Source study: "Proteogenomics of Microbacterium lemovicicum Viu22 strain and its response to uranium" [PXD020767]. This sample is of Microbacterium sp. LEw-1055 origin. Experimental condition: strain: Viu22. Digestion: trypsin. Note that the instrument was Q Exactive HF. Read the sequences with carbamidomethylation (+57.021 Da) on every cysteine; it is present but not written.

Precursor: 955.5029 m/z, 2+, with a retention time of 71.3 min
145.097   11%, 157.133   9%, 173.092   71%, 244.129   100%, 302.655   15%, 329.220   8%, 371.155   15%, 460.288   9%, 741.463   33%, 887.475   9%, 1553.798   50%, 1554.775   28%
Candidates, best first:
1. TAAIPGTDEQGQPAILATR, 90%
Chemical formula: C81H136N24O29; Precursor error: +0.4 ppm; Share of listed intensity explained: 81%; Bond coverage: 5 of 18; Observed mass: 1908.991 Da
Peak identities:
145.097: a2
173.092: b2
244.129: b3
371.155: internal PGTD
460.288: y4
741.463: y7
1553.798: y15